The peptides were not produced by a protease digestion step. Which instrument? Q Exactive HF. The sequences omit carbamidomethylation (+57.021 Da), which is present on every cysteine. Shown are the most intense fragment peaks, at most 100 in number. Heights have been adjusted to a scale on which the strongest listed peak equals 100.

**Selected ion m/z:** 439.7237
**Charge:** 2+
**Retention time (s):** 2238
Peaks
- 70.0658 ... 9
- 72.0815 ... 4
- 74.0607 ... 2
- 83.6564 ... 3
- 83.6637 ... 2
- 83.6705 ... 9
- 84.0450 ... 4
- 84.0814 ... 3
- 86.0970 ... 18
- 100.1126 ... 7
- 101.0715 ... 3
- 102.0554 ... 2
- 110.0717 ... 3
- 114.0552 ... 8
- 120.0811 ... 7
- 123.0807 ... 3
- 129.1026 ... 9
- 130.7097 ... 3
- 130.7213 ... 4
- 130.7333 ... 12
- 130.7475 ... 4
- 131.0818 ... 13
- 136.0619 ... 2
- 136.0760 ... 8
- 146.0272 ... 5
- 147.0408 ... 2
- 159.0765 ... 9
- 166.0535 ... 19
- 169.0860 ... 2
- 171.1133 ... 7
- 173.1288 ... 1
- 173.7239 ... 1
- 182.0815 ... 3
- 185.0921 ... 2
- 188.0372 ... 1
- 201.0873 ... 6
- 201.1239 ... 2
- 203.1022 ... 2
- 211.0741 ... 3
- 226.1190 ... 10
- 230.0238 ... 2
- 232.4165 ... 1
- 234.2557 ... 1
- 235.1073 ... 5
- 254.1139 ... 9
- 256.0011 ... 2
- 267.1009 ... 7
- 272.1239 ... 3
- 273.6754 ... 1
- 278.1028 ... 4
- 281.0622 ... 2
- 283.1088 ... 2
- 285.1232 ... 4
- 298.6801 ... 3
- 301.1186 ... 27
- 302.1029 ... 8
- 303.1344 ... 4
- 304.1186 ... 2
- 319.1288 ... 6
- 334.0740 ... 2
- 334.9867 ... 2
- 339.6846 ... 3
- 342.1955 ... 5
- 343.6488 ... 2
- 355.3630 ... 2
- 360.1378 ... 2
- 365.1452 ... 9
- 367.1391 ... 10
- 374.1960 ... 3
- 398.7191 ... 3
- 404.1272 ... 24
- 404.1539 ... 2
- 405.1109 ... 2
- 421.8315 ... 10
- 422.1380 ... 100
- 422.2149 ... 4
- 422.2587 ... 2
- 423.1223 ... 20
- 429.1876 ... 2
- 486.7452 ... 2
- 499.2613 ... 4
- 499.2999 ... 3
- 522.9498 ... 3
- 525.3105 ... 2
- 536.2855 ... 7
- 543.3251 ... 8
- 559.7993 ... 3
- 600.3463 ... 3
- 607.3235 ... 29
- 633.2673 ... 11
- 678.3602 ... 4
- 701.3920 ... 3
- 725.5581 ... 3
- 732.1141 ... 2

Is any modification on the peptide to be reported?
Yes. The peptide carries the following: acetylation on the N-terminus and oxidation on M8.

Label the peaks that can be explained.
- y1 +M[+15.9949], 166.0535
- y2 +T, 267.1009
- y4 +RL, 536.2855
- y5 +A, 607.3235
- y6 +A, 678.3602
- y6(2+), 339.6846
- b1 +[+42.0106]-A, 114.0552
- b2 +S, 201.0873
- b3 +A, 272.1239
- b5 +AR, 499.2613
- y1-CH4SO, 102.0554
- y2-CH4SO, 203.1022
- y5-CH4SO, 543.3251
- y7-CH4SO, 701.3920
- y7-H2O(2+), 374.1960
- b3-H2O, 254.1139
- imm. T, 74.0607
- imm. L/I, 86.0970

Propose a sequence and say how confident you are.
[+42.0106]-ASAARLTM[+15.9949], confident, 99%

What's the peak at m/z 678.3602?
m/z 678.3602 corresponds to y6, i.e. the last 6 residues (AARLTM), charge 1+.

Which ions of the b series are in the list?
b1, b2, b3 and b5.